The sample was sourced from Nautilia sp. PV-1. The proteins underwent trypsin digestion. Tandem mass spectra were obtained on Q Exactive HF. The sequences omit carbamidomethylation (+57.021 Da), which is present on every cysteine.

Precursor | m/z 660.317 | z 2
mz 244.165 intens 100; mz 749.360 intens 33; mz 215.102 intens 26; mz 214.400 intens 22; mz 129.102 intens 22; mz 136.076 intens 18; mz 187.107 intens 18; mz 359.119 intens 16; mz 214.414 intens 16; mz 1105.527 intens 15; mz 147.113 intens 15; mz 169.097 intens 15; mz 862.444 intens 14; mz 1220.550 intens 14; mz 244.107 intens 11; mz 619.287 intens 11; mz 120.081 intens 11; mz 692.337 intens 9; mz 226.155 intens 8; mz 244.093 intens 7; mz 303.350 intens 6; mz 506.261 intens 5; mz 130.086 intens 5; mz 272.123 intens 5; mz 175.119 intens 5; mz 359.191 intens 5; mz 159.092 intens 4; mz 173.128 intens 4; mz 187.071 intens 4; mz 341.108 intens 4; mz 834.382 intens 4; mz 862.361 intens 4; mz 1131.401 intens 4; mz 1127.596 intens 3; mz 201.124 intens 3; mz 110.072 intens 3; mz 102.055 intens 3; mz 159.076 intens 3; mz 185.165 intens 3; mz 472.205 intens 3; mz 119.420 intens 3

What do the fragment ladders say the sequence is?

Precursor m/z 660.317, charge 2+, neutral mass 1318.619 Da.

In the y series, reading runs from the C-terminus and begins at water plus a proton (19.018):
y1 147.113: +128.095 = K
y2 244.165: +97.052 = P
y3 359.191: +115.026 = D
y4 506.261: +147.070 = F
y5 692.337: +186.076 = W
y6 749.360: +57.023 = G
y7 862.444: +113.084 = L/I
y 1105.527: +243.083 = possibly D + Q, or E + N, or G + W (order not shown)
y 1220.550: +115.023 = possibly D
MH+ - last y ion: 99.08 = V

b series from the N-terminal end, starting value H+ (1.007):
b2 215.102: +214.095 = possibly D + V (order not shown)
b3 272.123: +57.021 = G

Across the two ladders, b 272.123 to the complement of y 862.444: 186.07 = possibly W, or A + D, or E + G (order not shown)

That gives V[gap 115.023]G[gap 186.07]LGWFDPK; these steps do not settle the rest. L is written for L/I.

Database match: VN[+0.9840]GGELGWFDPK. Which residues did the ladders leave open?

115.023: N[+0.9840], 115.027 by calculation
186.07: GE, 186.064 by calculation
Its calculated mass is 1318.619 Da, and the precursor gives 1318.619.

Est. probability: 0.99
Identified fragments:
147.113,y1+
244.165,y2+
359.191,y3+
506.261,y4+
692.337,y5+
749.360,y6+
862.444,y7+
1105.527,y10+
1220.550,y11+
215.102,b2+
272.123,b3+
129.102,y1-H2O+
130.086,y1-NH3+
226.155,y2-H2O+
187.107,a2+
159.076,int. GE-CO
187.071,int. GE
244.093,int. GGE
244.107,int. GW
359.119,int. N[+0.9840]GGE
102.055,imm E
120.081,imm F
159.092,imm W